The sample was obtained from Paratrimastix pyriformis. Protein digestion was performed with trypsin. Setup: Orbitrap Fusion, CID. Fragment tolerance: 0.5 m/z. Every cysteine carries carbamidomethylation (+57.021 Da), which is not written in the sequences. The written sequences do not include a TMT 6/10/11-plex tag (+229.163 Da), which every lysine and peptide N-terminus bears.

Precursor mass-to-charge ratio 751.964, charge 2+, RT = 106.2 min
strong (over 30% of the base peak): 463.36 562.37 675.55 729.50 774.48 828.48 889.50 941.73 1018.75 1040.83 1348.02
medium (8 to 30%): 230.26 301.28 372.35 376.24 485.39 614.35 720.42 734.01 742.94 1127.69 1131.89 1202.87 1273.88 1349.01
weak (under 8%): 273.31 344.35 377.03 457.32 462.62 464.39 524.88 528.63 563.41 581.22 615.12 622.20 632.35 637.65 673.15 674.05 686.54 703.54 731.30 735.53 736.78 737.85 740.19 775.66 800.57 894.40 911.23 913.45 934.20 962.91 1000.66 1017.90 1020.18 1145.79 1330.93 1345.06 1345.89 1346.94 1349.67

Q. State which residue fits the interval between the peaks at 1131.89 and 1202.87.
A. The spacing of 70.98 matches alanine (A), whose residue mass is 71.04.

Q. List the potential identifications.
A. {"AAIEDVIVSK": "near certain"}

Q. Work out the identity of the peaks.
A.
729.50: b5
774.48: y5
941.73: b7
828.48: b6
562.37: y3
463.36: y2
675.55: y4
1018.75: y7
1040.83: b8
889.50: y6
742.94: prec-H2O++
372.35: b2
614.35: b4
485.39: b3
1131.89: y8
1202.87: y9
301.28: b1
376.24: y1
1127.69: b9
344.35: a2
457.32: a3
273.31: a1
1000.66: y7-H2O
464.39: y2 M+1
775.66: y5 M+1
563.41: y3 M+1
800.57: a6

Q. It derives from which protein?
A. Uncharacterized protein (PAPYR_11591, A0ABQ8U3E5), residues 292 to 301.

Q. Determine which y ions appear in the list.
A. y1, y2, y3, y4, y5, y6, y7, y8 and y9.

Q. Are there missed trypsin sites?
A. Missed sites: 0.